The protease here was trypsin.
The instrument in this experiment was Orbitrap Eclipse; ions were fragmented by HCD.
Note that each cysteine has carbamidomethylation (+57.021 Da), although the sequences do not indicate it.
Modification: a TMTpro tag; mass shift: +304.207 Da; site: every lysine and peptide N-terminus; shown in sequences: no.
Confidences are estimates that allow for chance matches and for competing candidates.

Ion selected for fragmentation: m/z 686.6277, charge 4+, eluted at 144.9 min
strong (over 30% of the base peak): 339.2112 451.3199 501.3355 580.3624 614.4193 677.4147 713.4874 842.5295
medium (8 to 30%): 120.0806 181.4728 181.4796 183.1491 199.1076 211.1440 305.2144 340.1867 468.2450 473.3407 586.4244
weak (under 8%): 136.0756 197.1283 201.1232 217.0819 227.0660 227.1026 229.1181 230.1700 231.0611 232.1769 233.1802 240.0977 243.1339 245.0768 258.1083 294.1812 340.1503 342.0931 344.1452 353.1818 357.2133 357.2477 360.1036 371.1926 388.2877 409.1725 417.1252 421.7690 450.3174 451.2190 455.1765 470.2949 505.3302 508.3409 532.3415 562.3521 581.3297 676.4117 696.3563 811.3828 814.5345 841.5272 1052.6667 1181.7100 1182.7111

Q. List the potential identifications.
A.
  PVIVEPLEQLDDEDGLPEK [99%]

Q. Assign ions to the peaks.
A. 183.15 internal PL-CO, 199.11 internal EP-CO, 201.12 internal VE-CO, 211.14 internal PL, 217.08 internal DE-CO, 227.07 internal DE-H2O, 227.10 internal EP, 229.12 internal VE, 231.06 internal DD, 240.10 internal EQ-H2O, 243.13 internal LE, 245.08 internal DE, 258.11 internal EQ, 305.21 whole tag, 339.21 y3^2, 340.19 internal EPL, 342.09 internal DDE-H2O, 344.15 internal LDD, 353.18 internal LEQ-H2O, 360.10 internal DDE, 371.19 internal LEQ, 417.13 internal DEDG, 451.32 y1, 468.25 internal PLEQ, 473.34 a2, 501.34 b2, 562.35 y2-H2O, 580.36 y2, 581.33 internal PLEQL, 586.42 a3, 614.42 b3, 677.41 y3, 696.36 internal PLEQLD, 713.49 b4, 814.53 a5, 842.53 b5, 1052.67 b7, 1181.71 b8, 1182.71 b8 isotope

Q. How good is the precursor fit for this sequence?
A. The deviation from the calculated m/z of 686.6279 is -0.3 ppm.

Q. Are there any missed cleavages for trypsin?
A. There are none.